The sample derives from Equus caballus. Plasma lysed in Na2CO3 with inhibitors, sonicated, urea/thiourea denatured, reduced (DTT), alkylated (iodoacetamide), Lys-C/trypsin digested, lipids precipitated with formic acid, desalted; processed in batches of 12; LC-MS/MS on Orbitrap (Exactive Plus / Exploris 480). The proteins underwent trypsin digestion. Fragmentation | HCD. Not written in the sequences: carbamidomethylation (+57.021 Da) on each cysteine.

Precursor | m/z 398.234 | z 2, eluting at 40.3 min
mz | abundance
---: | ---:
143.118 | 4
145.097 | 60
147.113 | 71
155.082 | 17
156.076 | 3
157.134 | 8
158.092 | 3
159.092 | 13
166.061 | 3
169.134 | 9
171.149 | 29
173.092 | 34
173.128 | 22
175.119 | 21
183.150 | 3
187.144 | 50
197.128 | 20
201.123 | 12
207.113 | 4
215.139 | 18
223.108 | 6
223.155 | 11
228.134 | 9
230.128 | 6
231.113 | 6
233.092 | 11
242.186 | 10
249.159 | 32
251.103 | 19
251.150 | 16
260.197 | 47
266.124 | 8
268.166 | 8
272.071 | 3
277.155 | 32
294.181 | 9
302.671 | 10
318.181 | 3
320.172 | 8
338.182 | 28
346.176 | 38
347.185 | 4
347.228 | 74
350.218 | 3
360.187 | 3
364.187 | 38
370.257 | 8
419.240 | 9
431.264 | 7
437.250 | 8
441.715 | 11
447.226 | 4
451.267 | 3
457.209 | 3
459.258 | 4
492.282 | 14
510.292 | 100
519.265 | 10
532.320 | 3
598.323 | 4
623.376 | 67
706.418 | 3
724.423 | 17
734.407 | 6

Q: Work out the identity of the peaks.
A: 147.11 -> y1 | 260.20 -> y2 | 347.23 -> y3 | 510.29 -> y4 | 623.38 -> y5 | 724.42 -> y6 | 173.09 -> b2 | 242.19 -> y2-H2O | 492.28 -> y4-H2O | 706.42 -> y6-H2O | 155.08 -> b2-H2O | 268.17 -> b3-H2O | 145.10 -> a2 | 173.13 -> int. SL-CO | 187.14 -> int. TL-CO | 197.13 -> int. TL-H2O | 201.12 -> int. SL | 215.14 -> int. TL | 223.11 -> int. YS-CO | 233.09 -> int. YS-H2O | 249.16 -> int. LY-CO | 251.10 -> int. YS | 277.16 -> int. LY | 346.18 -> int. LYS-H2O | 364.19 -> int. LYS

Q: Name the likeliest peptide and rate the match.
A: ATLYSLK
Assignment confidence: 0.99

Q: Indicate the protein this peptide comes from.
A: Hydroxymethylglutaryl-CoA synthase (HMGCS1, A0A9L0R3B1), residues 427 to 433.

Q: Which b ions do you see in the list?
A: b2.